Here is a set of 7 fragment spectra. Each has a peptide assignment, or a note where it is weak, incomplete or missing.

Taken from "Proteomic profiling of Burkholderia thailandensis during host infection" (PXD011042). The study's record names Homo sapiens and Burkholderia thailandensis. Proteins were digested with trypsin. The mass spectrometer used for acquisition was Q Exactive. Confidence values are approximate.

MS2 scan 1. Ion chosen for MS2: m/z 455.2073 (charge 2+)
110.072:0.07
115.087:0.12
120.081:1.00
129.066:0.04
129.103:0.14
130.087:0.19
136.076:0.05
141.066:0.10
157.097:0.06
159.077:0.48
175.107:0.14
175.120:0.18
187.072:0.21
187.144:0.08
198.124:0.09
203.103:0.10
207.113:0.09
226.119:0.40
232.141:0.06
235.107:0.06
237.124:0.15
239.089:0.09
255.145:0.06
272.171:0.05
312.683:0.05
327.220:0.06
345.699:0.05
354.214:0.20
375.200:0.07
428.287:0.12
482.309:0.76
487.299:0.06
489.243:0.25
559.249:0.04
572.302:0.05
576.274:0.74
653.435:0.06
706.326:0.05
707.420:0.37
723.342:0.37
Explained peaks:
120.081  imm. F
159.077  a2+
175.120  y1+
187.072  b2+
207.113  int. FS-CO
235.107  int. FS
375.200  y3+
489.243  y4+
559.249  y5-NH3+
576.274  y5+
723.342  y6+
Candidates, best first:
- DAFSNAER | 0.90
Precursor mass error: +1.4 ppm
Cleavages seen: 5 of 7
From protein: Ribosomal subunit interface protein (C7S16_1049, A0AAW9D794)

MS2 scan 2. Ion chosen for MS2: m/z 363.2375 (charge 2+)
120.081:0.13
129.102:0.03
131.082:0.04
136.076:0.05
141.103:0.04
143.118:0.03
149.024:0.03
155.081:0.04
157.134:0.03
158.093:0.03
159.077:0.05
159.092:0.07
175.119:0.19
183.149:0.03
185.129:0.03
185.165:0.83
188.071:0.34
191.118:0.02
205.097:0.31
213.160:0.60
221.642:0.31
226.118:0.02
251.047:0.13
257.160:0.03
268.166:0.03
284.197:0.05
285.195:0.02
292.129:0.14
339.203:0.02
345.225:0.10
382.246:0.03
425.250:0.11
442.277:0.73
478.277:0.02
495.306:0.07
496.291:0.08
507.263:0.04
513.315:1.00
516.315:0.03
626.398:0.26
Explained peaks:
155.081  int. PG
157.134  int. LA-CO
158.093  y1-NH3+
175.119  y1+
185.129  int. LA
185.165  a2+
213.160  b2+
221.642  y4++
226.118  int. APG
257.160  y5++
268.166  int. PGL
284.197  b3+
339.203  int. LAPG
345.225  y3+
425.250  y4-NH3+
442.277  y4+
496.291  y5-NH3+
513.315  y5+
626.398  y6+
Candidates, best first:
- VLAPGLR | 0.80

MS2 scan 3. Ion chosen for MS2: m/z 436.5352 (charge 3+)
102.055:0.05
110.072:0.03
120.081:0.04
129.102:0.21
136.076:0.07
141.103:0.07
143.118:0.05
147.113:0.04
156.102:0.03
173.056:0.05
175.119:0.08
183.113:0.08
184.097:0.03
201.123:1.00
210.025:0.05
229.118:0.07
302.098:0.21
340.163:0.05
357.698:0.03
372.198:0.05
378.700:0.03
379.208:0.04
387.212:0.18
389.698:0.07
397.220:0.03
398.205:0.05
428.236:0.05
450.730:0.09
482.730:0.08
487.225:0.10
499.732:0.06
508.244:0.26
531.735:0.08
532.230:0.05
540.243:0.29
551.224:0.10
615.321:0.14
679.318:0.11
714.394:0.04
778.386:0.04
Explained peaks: none
Candidates, best first: unassigned

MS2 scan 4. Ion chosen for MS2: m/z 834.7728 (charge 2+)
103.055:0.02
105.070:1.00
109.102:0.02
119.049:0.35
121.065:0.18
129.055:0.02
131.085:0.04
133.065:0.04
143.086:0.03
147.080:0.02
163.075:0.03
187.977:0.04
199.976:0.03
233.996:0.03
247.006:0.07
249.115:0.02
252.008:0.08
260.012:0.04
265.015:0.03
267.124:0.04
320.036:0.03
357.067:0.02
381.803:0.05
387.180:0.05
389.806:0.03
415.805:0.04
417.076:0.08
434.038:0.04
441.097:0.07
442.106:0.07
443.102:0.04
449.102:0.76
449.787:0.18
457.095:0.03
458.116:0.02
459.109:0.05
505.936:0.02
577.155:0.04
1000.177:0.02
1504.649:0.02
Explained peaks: none
Candidates, best first: none found

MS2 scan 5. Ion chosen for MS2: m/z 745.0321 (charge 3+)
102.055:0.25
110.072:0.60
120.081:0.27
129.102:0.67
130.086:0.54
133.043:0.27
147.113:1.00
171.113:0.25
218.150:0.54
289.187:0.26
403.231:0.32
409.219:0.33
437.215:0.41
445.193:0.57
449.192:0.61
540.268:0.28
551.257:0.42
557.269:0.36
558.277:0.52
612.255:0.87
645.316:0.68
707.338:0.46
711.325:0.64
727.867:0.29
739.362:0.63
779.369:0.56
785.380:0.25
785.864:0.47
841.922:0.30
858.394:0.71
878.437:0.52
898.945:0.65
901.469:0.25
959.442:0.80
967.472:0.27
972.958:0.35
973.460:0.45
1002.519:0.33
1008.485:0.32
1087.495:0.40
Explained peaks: none
Candidates, best first: unknown

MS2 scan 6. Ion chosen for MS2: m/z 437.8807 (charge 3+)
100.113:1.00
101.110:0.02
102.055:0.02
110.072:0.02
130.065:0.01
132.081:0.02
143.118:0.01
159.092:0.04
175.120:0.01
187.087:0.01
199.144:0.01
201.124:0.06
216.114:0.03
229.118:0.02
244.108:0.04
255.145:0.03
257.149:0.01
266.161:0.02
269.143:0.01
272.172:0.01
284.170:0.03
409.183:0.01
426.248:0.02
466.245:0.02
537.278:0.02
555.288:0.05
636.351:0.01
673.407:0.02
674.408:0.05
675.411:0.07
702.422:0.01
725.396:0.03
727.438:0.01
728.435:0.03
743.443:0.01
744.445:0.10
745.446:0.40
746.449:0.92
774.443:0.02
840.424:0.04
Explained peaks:
102.055  imm. E
110.072  imm. H
159.092  imm. W
201.124  a2+
229.118  b2+
266.161  y2-H2O+
269.143  y5-H2O++
284.170  y2+
426.248  y4+
537.278  y5-H2O+
555.288  y5+
725.396  y7+
840.424  y8+
Candidates, best first:
- VEGWDGIEAAHK | 0.85
Precursor mass error: -4.0 ppm
Cleavages seen: 6 of 11
From protein: Inorganic pyrophosphatase (ppa, A0AAW9D400)

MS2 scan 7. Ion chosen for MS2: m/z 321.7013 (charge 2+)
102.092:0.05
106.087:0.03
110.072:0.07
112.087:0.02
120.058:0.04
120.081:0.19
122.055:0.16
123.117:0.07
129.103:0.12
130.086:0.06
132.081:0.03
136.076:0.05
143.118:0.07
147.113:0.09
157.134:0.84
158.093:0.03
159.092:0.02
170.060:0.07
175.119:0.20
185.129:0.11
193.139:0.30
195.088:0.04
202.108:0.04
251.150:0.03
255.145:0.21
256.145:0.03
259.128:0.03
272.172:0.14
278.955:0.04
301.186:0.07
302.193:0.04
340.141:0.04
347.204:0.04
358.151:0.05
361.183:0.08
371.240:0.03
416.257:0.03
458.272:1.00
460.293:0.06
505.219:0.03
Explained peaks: none
Candidates, best first: unidentified